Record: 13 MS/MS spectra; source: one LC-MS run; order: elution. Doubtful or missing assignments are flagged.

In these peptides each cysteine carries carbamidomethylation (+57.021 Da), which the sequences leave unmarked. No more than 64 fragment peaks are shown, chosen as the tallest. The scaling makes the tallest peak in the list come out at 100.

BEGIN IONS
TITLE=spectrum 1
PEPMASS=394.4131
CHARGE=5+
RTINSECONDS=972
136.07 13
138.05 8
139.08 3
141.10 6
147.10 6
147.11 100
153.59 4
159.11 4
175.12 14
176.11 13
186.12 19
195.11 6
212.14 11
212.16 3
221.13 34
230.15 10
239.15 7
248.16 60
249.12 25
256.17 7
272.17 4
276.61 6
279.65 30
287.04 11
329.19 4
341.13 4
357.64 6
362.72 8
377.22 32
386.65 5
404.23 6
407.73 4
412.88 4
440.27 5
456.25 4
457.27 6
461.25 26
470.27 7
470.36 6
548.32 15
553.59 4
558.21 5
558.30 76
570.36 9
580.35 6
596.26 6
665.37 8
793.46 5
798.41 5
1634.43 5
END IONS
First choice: MKN[Deamidated]GSVVRPSPAGKPGGATR
Confidence: 0.90
Labelled peaks:
175.12 y1
279.65 y6^2+
329.19 y3-H2O
404.23 y4
407.73 y9^2+
456.25 y10^2+
461.25 y5
558.30 y6

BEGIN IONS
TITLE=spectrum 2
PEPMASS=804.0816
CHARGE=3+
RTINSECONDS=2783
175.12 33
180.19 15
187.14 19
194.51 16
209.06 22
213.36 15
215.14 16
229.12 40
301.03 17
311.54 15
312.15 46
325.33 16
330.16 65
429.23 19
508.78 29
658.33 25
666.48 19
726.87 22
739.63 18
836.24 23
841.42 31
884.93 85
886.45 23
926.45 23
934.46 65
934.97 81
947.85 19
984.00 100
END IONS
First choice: IDTIVVSTQHSPDVTNREIER picked at isotope +1
Confidence: 0.99
Labelled peaks:
175.12 y1
187.14 internal TI-CO
215.14 internal TI
229.12 b2
312.15 b3-H2O
330.16 b3
429.23 internal DTIV
508.78 y8^2+
658.33 y11^2+
726.87 y12^2+
841.42 y14^2+
884.93 y15^2+
934.46 y16^2+
934.97 y16^2+ M+1
984.00 y17^2+

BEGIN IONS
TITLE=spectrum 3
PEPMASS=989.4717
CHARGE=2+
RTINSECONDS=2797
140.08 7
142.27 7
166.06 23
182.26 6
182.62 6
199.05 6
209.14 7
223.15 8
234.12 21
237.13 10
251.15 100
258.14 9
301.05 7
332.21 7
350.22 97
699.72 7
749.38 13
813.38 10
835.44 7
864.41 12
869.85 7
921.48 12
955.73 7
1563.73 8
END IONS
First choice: IHVIGASNEQN[Deamidated]GM[Oxidation]FSVEK picked at isotope +1
Confidence: 0.55
Labelled peaks:
209.14 internal HV-CO
223.15 a2
237.13 internal HV
251.15 b2
258.14 y2-H2O
332.21 b3-H2O
350.22 b3
749.38 y7-CH4SO
813.38 y7
864.41 y8-CH4SO
921.48 b9
1563.73 y15-CH4SO

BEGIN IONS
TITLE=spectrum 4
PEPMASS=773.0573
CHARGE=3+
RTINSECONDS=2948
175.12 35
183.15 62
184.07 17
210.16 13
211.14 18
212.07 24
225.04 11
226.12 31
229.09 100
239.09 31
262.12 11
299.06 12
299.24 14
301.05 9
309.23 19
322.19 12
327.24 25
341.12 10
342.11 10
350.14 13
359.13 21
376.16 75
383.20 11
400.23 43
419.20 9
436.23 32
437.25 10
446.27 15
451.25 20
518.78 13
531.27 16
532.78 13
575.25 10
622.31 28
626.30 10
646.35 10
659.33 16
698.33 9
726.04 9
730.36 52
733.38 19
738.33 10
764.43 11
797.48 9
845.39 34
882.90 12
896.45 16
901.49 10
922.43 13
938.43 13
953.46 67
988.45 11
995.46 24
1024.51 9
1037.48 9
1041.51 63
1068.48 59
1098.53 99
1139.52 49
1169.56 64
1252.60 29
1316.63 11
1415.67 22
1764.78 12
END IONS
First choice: KVVPQPDHYLAN[Deamidated]GYSAEVATR picked at isotope +1
Confidence: 0.90
Labelled peaks:
175.12 y1
210.16 b2-H2O
211.14 b2-NH3
299.24 a3
309.23 b3-H2O
327.24 b3
350.14 internal PDH
446.27 y4
451.25 b8^2+
532.78 b9^2+
575.25 internal PQPDH
646.35 y6
733.38 y7
764.43 b7
882.90 y16^2+
896.45 y8
901.49 b8
938.43 y17-NH3^2+
953.46 y9
995.46 y18^2+
1068.48 y10
1139.52 y11
1252.60 y12
1415.67 y13
1764.78 y16

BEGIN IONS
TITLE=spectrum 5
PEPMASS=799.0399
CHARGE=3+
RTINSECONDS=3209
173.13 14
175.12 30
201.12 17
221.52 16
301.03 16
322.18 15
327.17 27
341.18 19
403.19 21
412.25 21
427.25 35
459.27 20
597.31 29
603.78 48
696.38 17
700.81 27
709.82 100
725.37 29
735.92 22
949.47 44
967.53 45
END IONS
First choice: TGVSLLGMTDPDAADHSHEANVR picked at isotope +2
Confidence: 0.90
Labelled peaks:
173.13 internal SL-CO
175.12 y1
201.12 internal SL
327.17 b4-H2O
459.27 y4
603.78 y11^2+
700.81 y13-H2O^2+
709.82 y13^2+
725.37 y6
949.47 y8

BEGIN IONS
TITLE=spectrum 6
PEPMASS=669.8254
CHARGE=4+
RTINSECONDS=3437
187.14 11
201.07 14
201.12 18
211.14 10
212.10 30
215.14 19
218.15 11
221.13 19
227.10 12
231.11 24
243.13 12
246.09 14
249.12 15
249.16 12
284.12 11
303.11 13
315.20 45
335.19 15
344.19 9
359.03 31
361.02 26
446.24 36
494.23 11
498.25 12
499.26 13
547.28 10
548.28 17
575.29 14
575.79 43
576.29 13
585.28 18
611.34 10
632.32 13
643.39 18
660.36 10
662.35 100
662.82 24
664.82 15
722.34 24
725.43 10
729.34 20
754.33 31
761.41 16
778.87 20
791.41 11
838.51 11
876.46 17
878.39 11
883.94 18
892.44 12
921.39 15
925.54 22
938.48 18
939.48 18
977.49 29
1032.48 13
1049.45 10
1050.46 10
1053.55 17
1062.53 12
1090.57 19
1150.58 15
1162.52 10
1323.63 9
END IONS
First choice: MNGVGAHEVIIETPGHTEGLADMPAK picked at isotope +2
Confidence: 0.80
Competing matches: MN[Deamidated]GVGAHEVIIETPGHTEGLADMPAK picked at isotope +1 [0.05]
The extra dalton could be deamidation or an isotope peak.
Labelled peaks (best match):
201.12 y2-NH3
218.15 y2
246.09 b2
303.11 b3
315.20 y3
446.24 y4
576.29 y11-H2O^2+
585.28 y11^2+
632.32 y6
664.82 p-H2O^4+
791.41 y23^3+
878.39 b9-NH3
1032.48 y10
1323.63 y13

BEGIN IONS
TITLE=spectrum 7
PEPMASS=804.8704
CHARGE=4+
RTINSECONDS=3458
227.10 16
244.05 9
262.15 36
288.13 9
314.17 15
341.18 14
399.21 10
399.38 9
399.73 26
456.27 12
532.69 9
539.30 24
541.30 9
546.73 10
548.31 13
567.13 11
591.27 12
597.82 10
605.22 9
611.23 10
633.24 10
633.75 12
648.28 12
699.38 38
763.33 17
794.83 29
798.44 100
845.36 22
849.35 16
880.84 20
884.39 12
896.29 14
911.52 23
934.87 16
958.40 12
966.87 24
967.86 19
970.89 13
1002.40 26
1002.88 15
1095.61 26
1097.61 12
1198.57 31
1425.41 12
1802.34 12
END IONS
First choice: RVDAVTGVITTVAGN[Deamidated]GDSGYEDKNM[Oxidation]GGCGAAR picked at isotope +1
Confidence: 0.90
Labelled peaks:
262.15 b5-H2O^2+
341.18 b7-H2O^2+
399.73 b8^2+
456.27 b9^2+
541.30 b5
548.31 b11-H2O^2+
591.27 y6
648.28 y7
699.38 b7
794.83 y15^2+
798.44 b8
845.36 y9-CH4SO
880.84 y17^2+
911.52 b9
934.87 y19-CH4SO^2+
966.87 y19^2+
1002.40 y20^2+
1095.61 b11-H2O

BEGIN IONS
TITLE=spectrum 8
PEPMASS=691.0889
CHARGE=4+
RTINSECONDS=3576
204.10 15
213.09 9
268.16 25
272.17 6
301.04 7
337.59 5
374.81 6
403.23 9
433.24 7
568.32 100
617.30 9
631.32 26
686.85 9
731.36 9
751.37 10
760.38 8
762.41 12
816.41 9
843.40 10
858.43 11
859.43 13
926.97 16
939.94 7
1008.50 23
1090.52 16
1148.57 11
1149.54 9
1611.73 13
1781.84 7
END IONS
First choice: DAQPAVYYHTIEYRVPSSDPQAPR picked at isotope +1
Confidence: 0.90
Labelled peaks:
213.09 internal DP
268.16 internal PAV
272.17 y2
568.32 y5
686.85 y12^2+
751.37 y13^2+
858.43 y15^2+
926.97 y16^2+
1008.50 y17^2+

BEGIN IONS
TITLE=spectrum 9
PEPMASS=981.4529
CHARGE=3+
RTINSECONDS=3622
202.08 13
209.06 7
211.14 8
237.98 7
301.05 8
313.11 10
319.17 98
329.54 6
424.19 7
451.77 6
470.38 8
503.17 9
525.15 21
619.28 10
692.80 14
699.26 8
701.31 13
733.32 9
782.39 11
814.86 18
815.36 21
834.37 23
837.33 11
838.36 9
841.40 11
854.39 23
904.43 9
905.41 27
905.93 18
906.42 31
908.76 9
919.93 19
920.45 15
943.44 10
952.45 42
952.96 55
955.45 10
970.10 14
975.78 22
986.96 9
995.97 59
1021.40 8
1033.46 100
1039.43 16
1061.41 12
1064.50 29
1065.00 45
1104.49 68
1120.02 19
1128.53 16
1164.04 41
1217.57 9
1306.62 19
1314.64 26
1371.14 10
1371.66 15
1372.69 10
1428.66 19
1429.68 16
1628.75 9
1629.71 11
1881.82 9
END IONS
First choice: no confident match

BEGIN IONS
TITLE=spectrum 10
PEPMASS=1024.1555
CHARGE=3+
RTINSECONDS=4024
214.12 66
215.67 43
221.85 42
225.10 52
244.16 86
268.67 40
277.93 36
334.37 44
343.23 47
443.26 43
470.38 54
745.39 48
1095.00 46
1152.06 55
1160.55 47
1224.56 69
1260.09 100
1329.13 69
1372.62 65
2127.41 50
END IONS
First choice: VNLSHAQINECSVEVNSLENEADRVSR picked at isotope +1
Confidence: 0.60
Labelled peaks:
214.12 b2
1095.00 y19-H2O^2+
1160.55 y20^2+
1224.56 y21^2+
1260.09 y22^2+
1372.62 y12-NH3

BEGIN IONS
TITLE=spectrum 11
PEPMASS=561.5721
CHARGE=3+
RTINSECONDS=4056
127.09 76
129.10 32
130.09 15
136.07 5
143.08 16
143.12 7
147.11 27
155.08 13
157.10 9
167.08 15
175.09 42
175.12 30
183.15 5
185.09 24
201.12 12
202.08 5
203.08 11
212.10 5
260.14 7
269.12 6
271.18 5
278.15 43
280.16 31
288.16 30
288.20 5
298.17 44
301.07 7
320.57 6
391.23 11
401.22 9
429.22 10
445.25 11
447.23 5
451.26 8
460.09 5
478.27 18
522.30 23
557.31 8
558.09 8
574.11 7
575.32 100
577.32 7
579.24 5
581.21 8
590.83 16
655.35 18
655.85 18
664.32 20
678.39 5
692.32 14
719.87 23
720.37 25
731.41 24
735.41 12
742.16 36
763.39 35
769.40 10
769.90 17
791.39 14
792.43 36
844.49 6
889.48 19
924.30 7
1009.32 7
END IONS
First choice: AMEGDQGPLGVPSIMK + an iron(III) ion in place of three protons (+52.911 Da) (site open)
Confidence: 0.90
Labelled peaks:
129.10 y1-H2O
130.09 y1-NH3
147.11 y1
175.09 a2
203.08 b2
260.14 y2-H2O
278.15 y2
280.16 internal PSI-H2O
288.16 y5^2+
298.17 internal PSI
391.23 y3
429.22 internal PSIM
478.27 y4
557.31 y5-H2O
575.32 y5
731.41 y7
742.16 b7
844.49 y8
1009.32 b10

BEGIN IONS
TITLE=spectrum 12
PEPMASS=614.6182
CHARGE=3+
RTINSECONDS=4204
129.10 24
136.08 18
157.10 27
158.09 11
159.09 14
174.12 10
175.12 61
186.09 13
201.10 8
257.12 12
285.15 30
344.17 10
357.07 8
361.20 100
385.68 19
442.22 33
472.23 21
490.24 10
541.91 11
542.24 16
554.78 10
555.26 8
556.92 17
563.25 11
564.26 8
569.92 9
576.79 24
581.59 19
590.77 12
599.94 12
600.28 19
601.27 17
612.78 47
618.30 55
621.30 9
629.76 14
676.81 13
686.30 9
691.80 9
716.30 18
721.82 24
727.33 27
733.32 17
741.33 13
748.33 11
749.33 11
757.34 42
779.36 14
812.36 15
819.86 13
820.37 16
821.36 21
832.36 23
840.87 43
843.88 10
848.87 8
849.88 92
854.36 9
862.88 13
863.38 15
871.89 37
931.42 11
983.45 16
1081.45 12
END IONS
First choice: unassigned

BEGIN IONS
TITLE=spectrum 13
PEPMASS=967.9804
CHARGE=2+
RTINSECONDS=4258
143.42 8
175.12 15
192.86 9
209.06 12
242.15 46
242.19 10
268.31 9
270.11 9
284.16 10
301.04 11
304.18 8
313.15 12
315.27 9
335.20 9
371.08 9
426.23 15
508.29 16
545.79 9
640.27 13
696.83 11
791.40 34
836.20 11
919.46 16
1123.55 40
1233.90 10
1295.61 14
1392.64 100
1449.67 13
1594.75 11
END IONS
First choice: AGIVTTPGN[Deamidated]GFGAPGEGYIR
Confidence: 0.90
Labelled peaks:
175.12 y1
242.15 b3
270.11 internal PGN[Deamidated]
508.29 y4
696.83 y14^2+
791.40 y7
919.46 y9
1123.55 y11
1295.61 y13
1392.64 y14
1594.75 y16

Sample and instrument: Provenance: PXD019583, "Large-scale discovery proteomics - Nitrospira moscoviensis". Sample source (organism): Nitrospira moscoviensis. Sample details: run type: fraction series; strain: M-1; genome: NZ_CP011801.1; material: cells; medium: NOB mineral salts medium with nitrite; setting: membrane bioreactor, steady state; extract: soluble protein fraction, high pH reversed-phase fractionated; fraction: high pH fraction 4. The protease used was trypsin. For these measurements the instrument was Q Exactive.